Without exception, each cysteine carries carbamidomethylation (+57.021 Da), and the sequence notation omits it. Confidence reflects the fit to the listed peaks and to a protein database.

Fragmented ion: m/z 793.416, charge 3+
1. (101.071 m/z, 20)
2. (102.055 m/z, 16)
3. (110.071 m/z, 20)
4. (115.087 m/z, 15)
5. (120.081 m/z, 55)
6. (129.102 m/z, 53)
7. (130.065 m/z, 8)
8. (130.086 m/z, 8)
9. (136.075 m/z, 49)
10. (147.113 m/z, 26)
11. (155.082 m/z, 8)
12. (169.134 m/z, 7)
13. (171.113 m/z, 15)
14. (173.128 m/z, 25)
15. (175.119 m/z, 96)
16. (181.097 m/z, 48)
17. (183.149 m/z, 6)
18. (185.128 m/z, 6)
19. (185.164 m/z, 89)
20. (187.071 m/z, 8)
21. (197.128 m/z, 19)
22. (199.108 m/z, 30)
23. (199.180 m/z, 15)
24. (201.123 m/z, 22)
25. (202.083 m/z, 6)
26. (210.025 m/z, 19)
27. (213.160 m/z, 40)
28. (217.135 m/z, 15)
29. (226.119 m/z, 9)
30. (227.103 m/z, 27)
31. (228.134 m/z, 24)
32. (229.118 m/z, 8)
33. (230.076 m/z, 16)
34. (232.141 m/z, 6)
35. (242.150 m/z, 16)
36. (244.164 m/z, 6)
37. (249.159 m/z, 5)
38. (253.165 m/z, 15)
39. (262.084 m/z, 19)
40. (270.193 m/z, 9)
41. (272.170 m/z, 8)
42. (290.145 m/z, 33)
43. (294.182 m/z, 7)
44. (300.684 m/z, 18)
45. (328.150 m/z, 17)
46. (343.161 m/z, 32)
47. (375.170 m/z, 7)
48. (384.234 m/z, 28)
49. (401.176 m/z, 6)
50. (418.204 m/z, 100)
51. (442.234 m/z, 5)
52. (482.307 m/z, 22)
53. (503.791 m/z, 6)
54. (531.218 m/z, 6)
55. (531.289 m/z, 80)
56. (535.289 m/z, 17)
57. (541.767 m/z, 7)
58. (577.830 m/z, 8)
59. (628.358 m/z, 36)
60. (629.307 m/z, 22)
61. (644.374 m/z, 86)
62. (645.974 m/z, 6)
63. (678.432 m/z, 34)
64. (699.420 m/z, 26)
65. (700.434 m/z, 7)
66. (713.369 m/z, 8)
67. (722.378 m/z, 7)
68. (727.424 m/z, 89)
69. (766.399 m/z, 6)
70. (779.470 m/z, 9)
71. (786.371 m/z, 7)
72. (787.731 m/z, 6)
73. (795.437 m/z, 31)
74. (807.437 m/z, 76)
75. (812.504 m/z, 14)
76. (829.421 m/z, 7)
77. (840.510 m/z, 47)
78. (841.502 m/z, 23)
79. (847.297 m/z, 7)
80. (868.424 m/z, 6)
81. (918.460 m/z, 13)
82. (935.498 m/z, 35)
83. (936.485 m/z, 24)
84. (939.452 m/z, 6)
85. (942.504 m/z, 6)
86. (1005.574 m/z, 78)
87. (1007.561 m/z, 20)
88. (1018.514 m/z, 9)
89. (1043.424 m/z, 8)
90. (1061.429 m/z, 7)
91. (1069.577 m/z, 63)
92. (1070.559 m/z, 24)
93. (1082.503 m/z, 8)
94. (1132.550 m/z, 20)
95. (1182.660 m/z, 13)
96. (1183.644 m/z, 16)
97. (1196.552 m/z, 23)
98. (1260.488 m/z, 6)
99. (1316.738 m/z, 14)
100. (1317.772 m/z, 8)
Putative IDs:
#1 LRNPFVINDLNM[Oxidation]QYLIQDR - 0.99
Mods: oxidation on M12
Formula: C105H168N30O31S
Intensity explained: 56%
Cleavages seen: 15 of 18
Source protein: Inositol hexakisphosphate and diphosphoinositol-pentakisphosphate kinase 2 (PPIP5K2, O43314)
Taxon: Homo sapiens
What each peak is:
mz,ion
418.20,y3
175.12,y1
185.16,internal-VI-CO
727.42,b6
644.37,y5
531.29,y4
807.44,y6
1069.58,b9
120.08,Imm-F
136.08,Imm-Y
840.51,b7
213.16,internal-VI
628.36,b5
935.50,y7
290.15,y2
343.16,internal-IND
384.23,b3
228.13,internal-IN
201.12,internal-DL-CO
101.07,Imm-Q
262.08,internal-NM[Oxidation]
535.29,b9++
242.15,internal-IQ
230.08,internal-ND
253.17,b2-NH3
1182.66,b10
918.46,y7-NH3
270.19,b2
713.37,b12-H2O++
229.12,internal-DL
375.17,internal-LNM[Oxidation]
722.38,b12++
541.77,y8++
401.18,y3-NH3
787.73,prec-NH3+++
202.08,internal-ND-CO
232.14,b4-H2O++

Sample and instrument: Species of origin: Homo sapiens. Sample conditions: strain: primary erythroid progenitor (CFU-E) cells; material: whole cell lysate; clinical group: healthy donor; treatment: unstimulated, growth factor deprived; method: label-free LC-MS/MS, Q Exactive. Digestion protease: trypsin. Ion dissociation was performed by HCD.